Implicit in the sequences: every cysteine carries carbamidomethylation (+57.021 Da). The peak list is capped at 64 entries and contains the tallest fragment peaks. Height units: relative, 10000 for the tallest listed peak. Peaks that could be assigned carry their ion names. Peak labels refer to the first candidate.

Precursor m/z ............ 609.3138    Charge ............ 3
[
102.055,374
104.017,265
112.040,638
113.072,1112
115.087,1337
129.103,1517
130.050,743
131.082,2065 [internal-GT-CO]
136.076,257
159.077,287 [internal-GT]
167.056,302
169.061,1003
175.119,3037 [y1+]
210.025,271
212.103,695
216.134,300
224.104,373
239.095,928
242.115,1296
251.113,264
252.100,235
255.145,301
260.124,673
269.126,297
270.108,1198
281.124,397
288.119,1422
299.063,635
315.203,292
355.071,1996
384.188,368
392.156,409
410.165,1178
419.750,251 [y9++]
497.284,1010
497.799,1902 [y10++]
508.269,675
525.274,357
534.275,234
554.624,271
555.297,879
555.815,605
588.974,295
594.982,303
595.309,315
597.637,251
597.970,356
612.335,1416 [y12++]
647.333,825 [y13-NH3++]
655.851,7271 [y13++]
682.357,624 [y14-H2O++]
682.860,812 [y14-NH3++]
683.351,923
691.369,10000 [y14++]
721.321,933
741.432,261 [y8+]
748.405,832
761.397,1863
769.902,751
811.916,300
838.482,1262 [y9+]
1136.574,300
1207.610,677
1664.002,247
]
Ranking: {"(carb)-SGTRASNDRPPGAGGVKR": "90%"}
Mods: carbamylation on the N-terminus | Formula: C72H124N30O26 | Cleavages seen: 7 of 17 | Protein: Adenylosuccinate synthetase isozyme 1 (ADSS1, Q8N142) | Location: 2-19 | Species: Homo sapiens | Measured neutral mass: 1824.920 Da

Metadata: The sample was prepared from Homo sapiens. Proteins were digested with trypsin. Acquired with HCD fragmentation.